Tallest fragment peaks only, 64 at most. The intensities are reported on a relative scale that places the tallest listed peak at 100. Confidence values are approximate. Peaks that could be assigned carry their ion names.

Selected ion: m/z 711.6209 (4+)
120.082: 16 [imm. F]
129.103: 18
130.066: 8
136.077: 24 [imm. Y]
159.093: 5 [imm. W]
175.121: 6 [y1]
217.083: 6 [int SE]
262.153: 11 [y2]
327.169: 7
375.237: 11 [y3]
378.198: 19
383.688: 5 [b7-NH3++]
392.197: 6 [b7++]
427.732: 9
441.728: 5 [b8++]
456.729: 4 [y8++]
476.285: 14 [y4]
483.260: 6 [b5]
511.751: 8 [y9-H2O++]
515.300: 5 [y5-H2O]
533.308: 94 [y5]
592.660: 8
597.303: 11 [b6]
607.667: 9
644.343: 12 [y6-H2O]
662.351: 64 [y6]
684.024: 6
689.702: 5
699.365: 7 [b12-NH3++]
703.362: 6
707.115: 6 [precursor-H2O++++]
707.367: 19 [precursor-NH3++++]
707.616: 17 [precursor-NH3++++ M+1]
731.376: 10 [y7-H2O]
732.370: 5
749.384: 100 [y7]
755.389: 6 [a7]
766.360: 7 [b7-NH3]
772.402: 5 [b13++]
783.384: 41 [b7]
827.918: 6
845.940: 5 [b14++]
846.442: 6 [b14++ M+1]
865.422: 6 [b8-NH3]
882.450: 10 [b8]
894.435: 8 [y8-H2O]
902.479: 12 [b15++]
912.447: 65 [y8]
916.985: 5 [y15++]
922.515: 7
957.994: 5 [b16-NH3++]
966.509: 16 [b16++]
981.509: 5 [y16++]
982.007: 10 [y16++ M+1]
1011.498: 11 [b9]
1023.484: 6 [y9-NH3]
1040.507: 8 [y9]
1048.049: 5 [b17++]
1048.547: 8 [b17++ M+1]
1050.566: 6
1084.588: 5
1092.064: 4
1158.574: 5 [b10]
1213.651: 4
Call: (-17.03)-QGSVKNWVEFKKEFLQYSEGTLSR (very high, 99%)
Modified residues: cyclisation to pyroglutamate on the N-terminus
Theoretical neutral mass: 2842.4290 Da
Intensity explained: 85%
Backbone bonds with an ion: 17 of 23
Measured neutral mass: 2842.454 Da
Order taken from the database: Q1-K5, K11-E13

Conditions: Source organism: Homo sapiens. Peptides were generated by digestion with trypsin. Fragmentation type: HCD.